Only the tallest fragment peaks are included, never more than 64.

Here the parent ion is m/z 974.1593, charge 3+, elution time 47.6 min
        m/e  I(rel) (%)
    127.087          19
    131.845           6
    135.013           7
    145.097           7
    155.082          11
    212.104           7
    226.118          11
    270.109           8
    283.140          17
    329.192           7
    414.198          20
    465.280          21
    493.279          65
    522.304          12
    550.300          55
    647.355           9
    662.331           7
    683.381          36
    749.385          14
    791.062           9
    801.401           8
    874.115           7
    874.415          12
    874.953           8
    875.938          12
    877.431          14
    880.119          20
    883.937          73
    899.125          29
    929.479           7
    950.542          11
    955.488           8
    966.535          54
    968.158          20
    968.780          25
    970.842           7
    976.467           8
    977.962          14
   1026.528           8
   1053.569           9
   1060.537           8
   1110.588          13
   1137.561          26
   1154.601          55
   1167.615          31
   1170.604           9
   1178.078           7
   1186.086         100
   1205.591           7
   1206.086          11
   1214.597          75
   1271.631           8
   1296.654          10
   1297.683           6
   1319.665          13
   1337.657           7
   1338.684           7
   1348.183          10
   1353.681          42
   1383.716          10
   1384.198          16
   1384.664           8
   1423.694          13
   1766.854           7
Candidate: GPAGPIGPPGPAGQP(ox)GDKGEGGSP(ox)GLP(ox)GIAGPR
Confidence in the match: 65%
Alternative assignments: something else (35%)
Neutral mass: 2919.456 Da
Interpreted peaks: 127.087 -> a2, 155.082 -> b2, 226.118 -> b3, 283.140 -> b4, 329.192 -> y3, 414.198 -> internal-P(ox)GDK, 465.280 -> a6, 493.279 -> b6, 522.304 -> a7, 550.300 -> b7, 647.355 -> b8, 683.381 -> y7, 877.431 -> b20 2+, 883.937 -> y19 2+, 899.125 -> y30 3+, 966.535 -> y10, 968.158 -> precursor-H2O 3+, 976.467 -> y21 2+, 977.962 -> b23 2+, 1026.528 -> b13, 1053.569 -> y11, 1060.537 -> y23 2+, 1110.588 -> y12, 1137.561 -> y25 2+, 1154.601 -> b14, 1167.615 -> y13, 1186.086 -> y26 2+, 1205.591 -> y27-H2O 2+, 1206.086 -> y27-NH3 2+, 1214.597 -> y27 2+, 1296.654 -> y14, 1319.665 -> y29 2+, 1348.183 -> y30 2+, 1353.681 -> y15, 1383.716 -> y31 2+, 1423.694 -> y32-NH3 2+, 1766.854 -> y19

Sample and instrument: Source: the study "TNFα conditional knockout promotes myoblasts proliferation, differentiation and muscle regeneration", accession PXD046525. Derived from Mus musculus. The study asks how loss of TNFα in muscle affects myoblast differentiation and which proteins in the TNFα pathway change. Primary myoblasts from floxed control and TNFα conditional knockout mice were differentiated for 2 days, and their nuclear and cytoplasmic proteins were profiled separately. The sample: material: primary myoblasts; genotype: floxed control (Tnf flox); time: 2 days differentiation; extract: nuclear protein fraction. Digestion: trypsin. MS/MS on Orbitrap Exploris 480, fragmentation by HCD.